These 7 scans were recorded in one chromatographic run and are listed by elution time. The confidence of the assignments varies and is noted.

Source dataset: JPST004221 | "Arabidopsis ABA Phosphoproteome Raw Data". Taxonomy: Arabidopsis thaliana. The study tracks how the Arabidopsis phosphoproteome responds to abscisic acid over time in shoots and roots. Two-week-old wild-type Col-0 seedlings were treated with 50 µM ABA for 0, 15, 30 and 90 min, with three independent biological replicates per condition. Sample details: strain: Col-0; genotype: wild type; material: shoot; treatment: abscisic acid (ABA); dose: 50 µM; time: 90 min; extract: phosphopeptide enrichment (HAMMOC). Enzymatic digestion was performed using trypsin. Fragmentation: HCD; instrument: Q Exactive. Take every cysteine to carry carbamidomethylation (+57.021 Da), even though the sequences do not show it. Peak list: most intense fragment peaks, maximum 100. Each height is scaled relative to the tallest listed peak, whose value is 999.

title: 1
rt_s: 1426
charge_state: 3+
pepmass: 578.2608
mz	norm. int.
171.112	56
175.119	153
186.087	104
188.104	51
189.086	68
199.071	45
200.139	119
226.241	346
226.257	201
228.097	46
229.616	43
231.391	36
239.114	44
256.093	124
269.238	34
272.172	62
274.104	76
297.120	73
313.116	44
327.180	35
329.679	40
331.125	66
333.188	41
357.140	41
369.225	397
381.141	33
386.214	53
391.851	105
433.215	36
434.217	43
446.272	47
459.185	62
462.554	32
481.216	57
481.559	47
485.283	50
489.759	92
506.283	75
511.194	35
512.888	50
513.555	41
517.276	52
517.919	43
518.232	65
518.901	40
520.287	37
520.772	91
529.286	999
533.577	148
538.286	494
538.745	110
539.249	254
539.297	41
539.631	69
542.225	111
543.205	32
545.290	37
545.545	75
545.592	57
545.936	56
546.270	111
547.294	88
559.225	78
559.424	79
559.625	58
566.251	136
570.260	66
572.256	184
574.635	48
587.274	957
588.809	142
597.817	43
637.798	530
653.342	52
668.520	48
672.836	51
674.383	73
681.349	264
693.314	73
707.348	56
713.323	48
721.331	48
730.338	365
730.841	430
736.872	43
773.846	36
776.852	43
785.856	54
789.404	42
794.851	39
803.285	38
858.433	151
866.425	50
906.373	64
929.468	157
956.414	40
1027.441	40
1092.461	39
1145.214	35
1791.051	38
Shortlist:
#1 GSEGQTPPGESRT[Phospho]PPR: 0.80
#2 GSEGQTPPGES[Phospho]RTPPR: 0.20
The peaks do not settle the modification site.
Precursor neutral mass: 1731.761 Da
Peak assignments (first sequence): y10^2 = 587.27, y11^2 = 637.80, y10-H3PO4^2 = 538.29, b15-H3PO4^2 = 730.84, y3 = 369.23, y13^2 = 730.34, y13-H3PO4^2 = 681.35, p-H2O^3 = 572.26, y1 = 175.12, y11-H3PO4^2 = 588.81, b3-H2O = 256.09, b6-H2O = 542.23, y9^2 = 538.75, internal GQ = 186.09, y9-H3PO4^2 = 489.76, b3 = 274.10, y12-NH3^2 = 693.31, b4 = 331.13, y2 = 272.17, b5 = 459.19, y8-H2O^2 = 481.22, y14-H2O^2 = 785.86, y13-H2O^2 = 721.33, b4-H2O = 313.12, b11 = 1027.44, b6-NH3 = 543.21

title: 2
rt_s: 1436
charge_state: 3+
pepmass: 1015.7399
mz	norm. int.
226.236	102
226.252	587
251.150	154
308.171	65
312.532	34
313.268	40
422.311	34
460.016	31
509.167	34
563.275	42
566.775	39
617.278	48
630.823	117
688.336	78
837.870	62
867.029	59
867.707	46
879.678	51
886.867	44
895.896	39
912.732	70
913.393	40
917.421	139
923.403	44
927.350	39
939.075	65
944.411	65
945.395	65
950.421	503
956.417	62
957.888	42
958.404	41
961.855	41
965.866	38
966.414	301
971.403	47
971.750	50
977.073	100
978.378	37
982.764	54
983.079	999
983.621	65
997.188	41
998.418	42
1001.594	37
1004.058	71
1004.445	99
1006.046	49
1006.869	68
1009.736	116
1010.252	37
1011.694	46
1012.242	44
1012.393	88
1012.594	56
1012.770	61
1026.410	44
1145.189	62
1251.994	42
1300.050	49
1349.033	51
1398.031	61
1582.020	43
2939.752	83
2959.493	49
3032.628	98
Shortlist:
#1 IHGHGDS[Phospho]SSLSDS[Phospho]DDDKKSTSSSSSSFK: 0.30
#2 IHGHGDSS[Phospho]SLSDS[Phospho]DDDKKSTSSSSSSFK: 0.25
#3 IHGHGDSSS[Phospho]LSDS[Phospho]DDDKKSTSSSSSSFK: 0.20
#4 IHGHGDSSSLS[Phospho]DS[Phospho]DDDKKSTSSSSSSFK: 0.15
The peaks do not settle the modification site.
Precursor neutral mass: 3044.198 Da
Peak assignments (first sequence): p-H3PO4^3 = 983.08, b2 = 251.15, y9 = 917.42, y12^2 = 630.82, p-H2O^3 = 1009.74, y10 = 1004.45, y13^2 = 688.34, b3 = 308.17, y16-H3PO4^2 = 837.87, y26^2 = 1398.03, y26-H3PO4^2 = 1349.03, b6 = 617.28, y16^2 = 886.87, y24-H3PO4^2 = 1251.99, y11^2 = 566.78

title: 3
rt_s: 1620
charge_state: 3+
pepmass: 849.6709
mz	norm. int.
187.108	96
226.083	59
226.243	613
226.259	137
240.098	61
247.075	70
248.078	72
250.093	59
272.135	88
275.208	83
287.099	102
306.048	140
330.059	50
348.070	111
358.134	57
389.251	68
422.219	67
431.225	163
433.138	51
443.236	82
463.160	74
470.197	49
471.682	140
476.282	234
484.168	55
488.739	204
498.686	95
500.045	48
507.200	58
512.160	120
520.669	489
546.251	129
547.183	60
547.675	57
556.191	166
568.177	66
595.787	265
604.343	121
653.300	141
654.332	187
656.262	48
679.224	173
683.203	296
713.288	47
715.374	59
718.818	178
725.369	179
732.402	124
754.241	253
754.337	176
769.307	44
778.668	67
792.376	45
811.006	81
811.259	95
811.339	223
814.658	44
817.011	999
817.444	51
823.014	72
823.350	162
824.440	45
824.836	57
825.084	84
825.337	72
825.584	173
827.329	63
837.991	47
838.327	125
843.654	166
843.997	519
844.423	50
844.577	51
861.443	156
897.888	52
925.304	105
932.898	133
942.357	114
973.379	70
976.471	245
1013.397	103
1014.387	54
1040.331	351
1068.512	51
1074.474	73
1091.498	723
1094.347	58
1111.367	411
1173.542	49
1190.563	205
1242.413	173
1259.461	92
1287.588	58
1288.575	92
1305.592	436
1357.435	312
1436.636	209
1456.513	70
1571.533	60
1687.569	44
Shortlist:
#1 DRS[Phospho]EDAGNDAMDVDDEQQSNKK: 0.99
Precursor neutral mass: 2545.991 Da
Peak assignments: p-H3PO4^3 = 817.01, y9 = 1091.50, p-NH3^3 = 844.00, b9^2 = 520.67, y11 = 1305.59, b10 = 1111.37, b9 = 1040.33, b12 = 1357.44, b5 = 683.20, y10^2 = 595.79, b6 = 754.24, y8 = 976.47, y4 = 476.28, y12 = 1436.64, y10 = 1190.56, y8^2 = 488.74, y12^2 = 718.82, y13^2 = 754.34, b11 = 1242.41, b12^2 = 679.22, b10^2 = 556.19, y7^2 = 431.23, y7 = 861.44, y11^2 = 653.30, b9-H3PO4^2 = 471.68, y17^2 = 932.90, y9^2 = 546.25, y6 = 732.40, y5 = 604.34, b9-NH3^2 = 512.16, b9-H3PO4 = 942.36, b8 = 925.30, b10-H3PO4 = 1013.40, internal GND = 287.10, b7 = 811.26, y11-NH3 = 1288.58, b12-H3PO4 = 1259.46, b2 = 272.14, y2 = 275.21, b8^2 = 463.16, y9-NH3 = 1074.47, b13 = 1456.51, internal MD = 247.08, y3 = 389.25, y7-H2O^2 = 422.22, b4 = 568.18, b8-H3PO4 = 827.33, b14 = 1571.53, b10-H2O^2 = 547.18, y6-NH3 = 715.37, b10-H3PO4^2 = 507.20, y11-H2O = 1287.59, b10-NH3 = 1094.35, internal DAGN = 358.13, b10-NH3^2 = 547.68, internal DAMD = 433.14, y7-NH3 = 844.42, y10-NH3 = 1173.54, b4-H3PO4 = 470.20, b6-H3PO4 = 656.26, b7-H3PO4 = 713.29

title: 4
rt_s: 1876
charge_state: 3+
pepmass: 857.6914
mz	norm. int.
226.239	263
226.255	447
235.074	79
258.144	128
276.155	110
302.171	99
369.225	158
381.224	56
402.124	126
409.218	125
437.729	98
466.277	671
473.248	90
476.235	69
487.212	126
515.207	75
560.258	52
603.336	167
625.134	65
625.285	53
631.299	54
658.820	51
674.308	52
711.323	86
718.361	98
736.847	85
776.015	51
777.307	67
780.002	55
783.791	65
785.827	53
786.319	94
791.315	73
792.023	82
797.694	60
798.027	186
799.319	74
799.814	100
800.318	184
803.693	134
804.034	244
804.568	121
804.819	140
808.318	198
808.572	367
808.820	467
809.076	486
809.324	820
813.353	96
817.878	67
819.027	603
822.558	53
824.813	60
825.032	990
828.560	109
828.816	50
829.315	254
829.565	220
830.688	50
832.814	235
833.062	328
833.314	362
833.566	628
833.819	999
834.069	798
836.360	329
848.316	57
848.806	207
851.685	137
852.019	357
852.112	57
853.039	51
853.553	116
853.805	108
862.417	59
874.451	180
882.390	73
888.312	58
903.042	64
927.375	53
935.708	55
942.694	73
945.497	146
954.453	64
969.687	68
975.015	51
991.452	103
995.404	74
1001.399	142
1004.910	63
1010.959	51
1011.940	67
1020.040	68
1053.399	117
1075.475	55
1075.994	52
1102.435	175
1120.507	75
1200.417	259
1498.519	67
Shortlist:
#1 M[Oxidation]SGQESHDISS[Phospho]GGEQAGVDHPPPR: 0.55
#2 M[Oxidation]SGQESHDIS[Phospho]SGGEQAGVDHPPPR: 0.45
The peaks do not settle the modification site.
Precursor neutral mass: 2570.052 Da
Peak assignments (first sequence): p-H3PO4^3 = 825.03, y4 = 466.28, p-NH3^3 = 852.02, p-CH4SO^3 = 836.36, b16-H3PO4^2 = 800.32, y8 = 874.45, y5 = 603.34, y3 = 369.23, y9 = 945.50, b9 = 1001.40, p-H2O^3 = 851.69, y7^2 = 409.22, b20^2 = 1053.40, y5^2 = 302.17, y6 = 718.36, y8^2 = 437.73, y9^2 = 473.25, y15-H3PO4^2 = 736.85, b2 = 235.07, b14 = 1498.52, y19^2 = 1011.94, b8 = 888.31, y15^2 = 785.83, y13^2 = 658.82

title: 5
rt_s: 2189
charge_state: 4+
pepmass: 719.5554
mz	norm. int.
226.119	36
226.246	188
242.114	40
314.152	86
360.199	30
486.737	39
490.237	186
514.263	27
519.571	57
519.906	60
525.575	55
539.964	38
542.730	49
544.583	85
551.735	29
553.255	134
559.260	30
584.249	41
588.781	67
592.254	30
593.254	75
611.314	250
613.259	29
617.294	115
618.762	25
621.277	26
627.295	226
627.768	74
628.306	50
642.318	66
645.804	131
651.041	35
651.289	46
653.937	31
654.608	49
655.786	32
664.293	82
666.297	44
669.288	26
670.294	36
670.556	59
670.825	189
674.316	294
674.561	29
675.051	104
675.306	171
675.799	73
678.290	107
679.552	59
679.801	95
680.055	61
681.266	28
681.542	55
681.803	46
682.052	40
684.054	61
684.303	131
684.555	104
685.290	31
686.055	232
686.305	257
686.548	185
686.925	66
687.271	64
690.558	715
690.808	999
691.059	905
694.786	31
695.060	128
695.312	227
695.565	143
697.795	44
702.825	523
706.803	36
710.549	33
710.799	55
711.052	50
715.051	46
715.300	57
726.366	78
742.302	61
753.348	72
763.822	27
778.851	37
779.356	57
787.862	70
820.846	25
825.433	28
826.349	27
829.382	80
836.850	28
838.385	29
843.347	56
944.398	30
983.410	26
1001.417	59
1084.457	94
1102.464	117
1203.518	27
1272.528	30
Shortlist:
#1 ASTESHETTGTTS[Phospho]TGGGGGFM[Oxidation]VVHGGGGSR: 0.90
Precursor neutral mass: 2874.192 Da
Peak assignments: y16^2 = 702.83, y15^2 = 674.32, p-H3PO4^4 iso1 = 695.31, y7 = 627.30, y16-CH4SO^2 = 670.83, y6 = 490.24, p-H3PO4^4 iso2 = 695.57, y14^2 = 645.80, p-H3PO4^4 = 695.06, b11 = 1102.46, y13^2 = 617.29, y22^3 = 678.29, b11-H2O = 1084.46, y7^2 = 314.15, y8 = 726.37, b12-H2O^2 = 593.25, y17^2 = 753.35, y18-H3PO4^2 = 787.86, y12^2 = 588.78, y15-CH4SO^2 = 642.32, b7 = 742.30, b10 = 1001.42, p-NH3^4 = 715.30, b8 = 843.35, b11-H2O^2 = 542.73, p-H2O^4 = 715.05, b3-H2O = 242.11, y10^2 = 486.74, b9 = 944.40, b13-H3PO4 = 1272.53, b6 = 613.26, b11^2 = 551.74, y19-H3PO4^2 = 838.39, y18^2 = 836.85, y9 = 825.43, b12 = 1203.52, b10-H2O = 983.41

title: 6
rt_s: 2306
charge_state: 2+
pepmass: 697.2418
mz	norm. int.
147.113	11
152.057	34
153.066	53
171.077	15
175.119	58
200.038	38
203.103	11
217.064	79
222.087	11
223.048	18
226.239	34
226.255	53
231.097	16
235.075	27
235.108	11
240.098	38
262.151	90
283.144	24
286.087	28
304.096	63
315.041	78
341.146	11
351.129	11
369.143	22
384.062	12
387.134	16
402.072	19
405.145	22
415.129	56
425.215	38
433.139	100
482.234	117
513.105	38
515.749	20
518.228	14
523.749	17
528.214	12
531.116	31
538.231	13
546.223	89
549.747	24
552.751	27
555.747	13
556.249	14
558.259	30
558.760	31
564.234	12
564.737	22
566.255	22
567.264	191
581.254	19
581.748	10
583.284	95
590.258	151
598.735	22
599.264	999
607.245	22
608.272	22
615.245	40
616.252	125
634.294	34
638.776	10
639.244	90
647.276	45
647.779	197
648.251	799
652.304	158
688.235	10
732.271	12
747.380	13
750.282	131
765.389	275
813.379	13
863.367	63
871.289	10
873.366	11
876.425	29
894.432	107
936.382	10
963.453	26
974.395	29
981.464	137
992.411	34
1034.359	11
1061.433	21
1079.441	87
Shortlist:
#1 S[Phospho]M[Oxidation]SELS[Phospho]TGYSR: 0.99
Precursor neutral mass: 1392.469 Da
Peak assignments: p-H3PO4^2 = 648.25, y7-H3PO4 = 765.39, y6-H3PO4 = 652.30, y9-H3PO4 = 981.46, y6 = 750.28, y4 = 482.23, y8-H3PO4 = 894.43, b4-H3PO4 = 433.14, y5 = 583.28, y2 = 262.15, b5-H3PO4 = 546.22, y9 = 1079.44, b2-H3PO4 = 217.06, b2 = 315.04, b3-H3PO4 = 304.10, y7 = 863.37, y1 = 175.12, y3 = 425.22, b4-H2O = 513.11, y8 = 992.41, b4 = 531.12, y8-H2O = 974.40, internal M[Oxidation]S = 235.08, y5-H2O^2 = 283.14, y5-NH3 = 566.26, y9-H2O = 1061.43, b3 = 402.07, b3-H2O = 384.06, y6-H2O = 732.27, b9-H3PO4 = 1034.36, p-H2O^2 = 688.24, b8-H3PO4 = 871.29

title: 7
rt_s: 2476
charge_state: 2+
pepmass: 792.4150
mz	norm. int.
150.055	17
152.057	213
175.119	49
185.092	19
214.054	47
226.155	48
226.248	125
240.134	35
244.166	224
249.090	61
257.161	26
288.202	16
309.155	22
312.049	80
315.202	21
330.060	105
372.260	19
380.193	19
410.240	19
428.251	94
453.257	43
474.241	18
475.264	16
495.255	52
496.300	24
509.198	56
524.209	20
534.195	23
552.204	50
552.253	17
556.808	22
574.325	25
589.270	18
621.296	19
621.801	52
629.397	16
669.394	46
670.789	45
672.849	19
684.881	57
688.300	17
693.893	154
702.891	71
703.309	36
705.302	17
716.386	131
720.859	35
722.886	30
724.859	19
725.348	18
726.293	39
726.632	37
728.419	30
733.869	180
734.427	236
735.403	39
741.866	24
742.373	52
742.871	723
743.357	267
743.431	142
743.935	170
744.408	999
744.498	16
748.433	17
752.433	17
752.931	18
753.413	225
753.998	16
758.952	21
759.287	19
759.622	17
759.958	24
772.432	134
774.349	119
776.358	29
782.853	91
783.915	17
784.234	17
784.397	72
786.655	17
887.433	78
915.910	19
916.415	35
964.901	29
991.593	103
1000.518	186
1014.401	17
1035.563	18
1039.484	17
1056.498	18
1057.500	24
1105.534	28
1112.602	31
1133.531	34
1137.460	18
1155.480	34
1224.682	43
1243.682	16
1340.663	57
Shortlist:
#1 [Gln->pyro-Glu]-QKVSS[Phospho]PPKPVSAAPK: 0.50
#2 [Gln->pyro-Glu]-QKVS[Phospho]SPPKPVSAAPK: 0.40
The peaks do not settle the modification site.
Precursor neutral mass: 1582.815 Da
Peak assignments (first sequence): y2 = 244.17, p-H3PO4^2 iso1 = 743.94, p-H3PO4^2 = 743.43, y10 = 991.59, b13 = 1340.66, b5-H3PO4 = 495.26, y2-H2O = 226.16, y7 = 669.39, b2 = 240.13, y12-H3PO4^2 = 574.33, y10^2 = 496.30, y3 = 315.20, y13^2 = 672.85